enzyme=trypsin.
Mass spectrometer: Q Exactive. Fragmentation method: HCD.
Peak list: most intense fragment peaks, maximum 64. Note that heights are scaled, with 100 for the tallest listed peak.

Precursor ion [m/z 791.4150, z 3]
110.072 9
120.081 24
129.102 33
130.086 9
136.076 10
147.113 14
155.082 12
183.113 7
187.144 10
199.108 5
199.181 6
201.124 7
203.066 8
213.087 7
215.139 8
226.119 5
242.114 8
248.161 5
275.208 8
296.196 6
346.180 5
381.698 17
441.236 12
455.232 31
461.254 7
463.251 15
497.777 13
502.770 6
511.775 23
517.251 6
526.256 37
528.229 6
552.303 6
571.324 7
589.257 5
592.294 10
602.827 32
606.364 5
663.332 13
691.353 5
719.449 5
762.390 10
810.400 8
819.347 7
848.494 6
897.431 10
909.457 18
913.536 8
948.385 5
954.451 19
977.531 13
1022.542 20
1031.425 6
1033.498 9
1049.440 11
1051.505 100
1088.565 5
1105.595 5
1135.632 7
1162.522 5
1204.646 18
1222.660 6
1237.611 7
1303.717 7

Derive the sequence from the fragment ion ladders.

The precursor's neutral mass is 2371.223 Da, given m/z 791.4150 and charge 3+.

y series | from C-terminus | start H2O + H+ (19.018):
y1 147.113: +128.095 = K
y2 248.161: +101.048 = T
y 463.251: +215.090 = a gap, perhaps N + T, or Q + S
y 592.294: +129.043 = E
y 663.332: +71.038 = A
y 810.400: +147.068 = F
y 897.431: +87.031 = S
y 954.451: +57.020 = G
y 1051.505: +97.054 = P
y 1237.611: +186.106 = a gap, perhaps S + V
Gap from the last y ion to MH+: 1134.62 = a stretch of undetermined residues

b ions: N-terminus first, starting mass one proton (1.007):
b2 199.108: +198.101 = a gap, perhaps P + T
b 691.353: +492.245 = a stretch of undetermined residues
b 762.390: +71.037 = A
b 909.457: +147.067 = F
b 1022.542: +113.085 = L/I
b 1135.632: +113.090 = L/I
b 1222.660: +87.028 = S

b 1222.660 plus y 1051.505 differs from the neutral mass plus two protons by 99.07 = V

The steps fix <198.101><492.245>AFLLSVPGSFAE<215.090>TK, where a mass stands for residues that they leave open. Mass does not tell L from I, so L stands for either.

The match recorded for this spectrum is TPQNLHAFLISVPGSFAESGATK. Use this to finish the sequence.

198.101 = TP (calculated 198.100)
492.245 = QNLH (calculated 492.244)
215.090 = SGA (calculated 215.091)
The peptide's calculated mass is 2371.217 Da.

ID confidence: 0.99
Ion assignments: imm H 110.072, imm F 120.081, y1-H2O 129.102, y1-NH3 130.086, y1 147.113, internal PG 155.082, internal IS-H2O 183.113, b2 199.108, internal IS 201.124, internal PQ 226.119, internal PGS 242.114, y2 248.161, b6^2+ 346.180, b7^2+ 381.698, b8^2+ 455.232, y5 463.251, b9-H2O^2+ 502.770, b9^2+ 511.775, y11-H2O^2+ 517.251, y11^2+ 526.256, y6 592.294, b11-H2O^2+ 602.827, y7 663.332, b6 691.353, b7 762.390, y8 810.400, y9 897.431, b8 909.457, y10 954.451, b9 1022.542, y11-H2O 1033.498, y11 1051.505, b10 1135.632, b11-H2O 1204.646, b11 1222.660, y13 1237.611, b12-H2O 1303.717